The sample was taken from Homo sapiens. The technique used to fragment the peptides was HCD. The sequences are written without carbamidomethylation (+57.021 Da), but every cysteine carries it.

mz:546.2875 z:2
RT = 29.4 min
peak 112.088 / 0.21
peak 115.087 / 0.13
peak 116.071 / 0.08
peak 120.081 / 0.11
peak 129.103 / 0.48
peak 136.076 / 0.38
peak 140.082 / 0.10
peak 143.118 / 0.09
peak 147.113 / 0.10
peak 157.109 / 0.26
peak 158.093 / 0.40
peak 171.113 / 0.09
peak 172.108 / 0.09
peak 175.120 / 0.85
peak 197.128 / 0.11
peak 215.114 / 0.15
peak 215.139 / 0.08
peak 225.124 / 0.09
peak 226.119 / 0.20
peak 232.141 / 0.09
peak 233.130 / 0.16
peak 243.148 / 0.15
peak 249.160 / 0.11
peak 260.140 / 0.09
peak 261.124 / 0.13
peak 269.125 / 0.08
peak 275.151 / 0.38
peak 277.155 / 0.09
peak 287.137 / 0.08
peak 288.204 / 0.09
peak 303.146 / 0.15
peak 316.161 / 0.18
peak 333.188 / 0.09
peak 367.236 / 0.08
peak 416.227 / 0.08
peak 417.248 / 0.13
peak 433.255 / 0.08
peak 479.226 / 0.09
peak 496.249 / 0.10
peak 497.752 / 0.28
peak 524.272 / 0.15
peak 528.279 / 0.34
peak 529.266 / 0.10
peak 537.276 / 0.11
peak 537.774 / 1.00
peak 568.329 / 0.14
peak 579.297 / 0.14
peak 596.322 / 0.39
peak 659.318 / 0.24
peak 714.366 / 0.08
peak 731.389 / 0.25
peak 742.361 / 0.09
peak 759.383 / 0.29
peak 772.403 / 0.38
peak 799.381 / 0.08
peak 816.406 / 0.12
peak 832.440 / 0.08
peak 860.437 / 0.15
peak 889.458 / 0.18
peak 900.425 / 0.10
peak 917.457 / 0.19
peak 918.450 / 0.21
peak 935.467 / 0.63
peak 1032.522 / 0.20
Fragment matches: 175.12 [y1 +R], 232.14 [y2 +G], 333.19 [y3 +T], 496.25 [y4 +Y], 659.32 [y5 +Y], 772.40 [y6 +L], 935.47 [y7 +Y], 433.26 [b3 +RYL], 596.32 [b4 +Y], 759.38 [b5 +Y], 860.44 [b6 +T], 917.46 [b7 +G], 157.11 [y1-H2O], 158.09 [y1-NH3], 215.11 [y2-NH3], 316.16 [y3-NH3], 479.23 [y4-NH3], 303.15 [b2-NH3], 416.23 [b3-NH3], 579.30 [b4-NH3], 742.36 [b5-NH3], 900.43 [b7-NH3], 568.33 [a4], 731.39 [a5], 832.44 [a6], 889.46 [a7], 537.77 [prec-NH3++], 249.16 [internal YL-CO], 277.16 [internal YL], 112.09 [imm R-NH3], 136.08 [imm Y]
Shortlist:
1. RYLYYTGR	99%
Modified residues: none | Chemical formula: C51H74N14O13 | Source protein: 26S proteasome non-ATPase regulatory subunit 3 (PSMD3, O43242) | Location: 287-294 | Protein's organism: Homo sapiens | Measured neutral mass: 1090.560 Da